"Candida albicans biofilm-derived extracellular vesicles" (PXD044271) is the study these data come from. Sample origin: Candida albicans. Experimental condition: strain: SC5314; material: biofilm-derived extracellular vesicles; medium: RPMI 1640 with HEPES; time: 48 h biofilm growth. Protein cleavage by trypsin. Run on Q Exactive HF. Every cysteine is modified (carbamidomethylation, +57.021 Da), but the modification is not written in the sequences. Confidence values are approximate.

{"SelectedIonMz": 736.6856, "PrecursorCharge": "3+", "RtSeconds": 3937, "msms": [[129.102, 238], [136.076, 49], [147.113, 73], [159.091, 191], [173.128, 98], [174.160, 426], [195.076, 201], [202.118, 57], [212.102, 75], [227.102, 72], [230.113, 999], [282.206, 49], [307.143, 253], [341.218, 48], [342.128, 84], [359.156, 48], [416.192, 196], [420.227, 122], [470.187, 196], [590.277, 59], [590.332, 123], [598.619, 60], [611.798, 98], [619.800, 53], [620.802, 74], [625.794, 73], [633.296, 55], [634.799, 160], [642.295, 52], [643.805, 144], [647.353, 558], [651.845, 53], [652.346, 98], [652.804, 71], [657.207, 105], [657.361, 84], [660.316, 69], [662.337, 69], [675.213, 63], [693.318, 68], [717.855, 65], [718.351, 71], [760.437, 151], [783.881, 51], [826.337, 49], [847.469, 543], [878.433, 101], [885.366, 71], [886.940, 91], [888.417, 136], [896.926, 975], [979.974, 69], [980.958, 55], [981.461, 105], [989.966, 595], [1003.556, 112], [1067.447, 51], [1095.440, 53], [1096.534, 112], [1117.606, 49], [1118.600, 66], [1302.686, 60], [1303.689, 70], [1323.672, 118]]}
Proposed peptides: not identified
Neutral mass: 2207.035 Da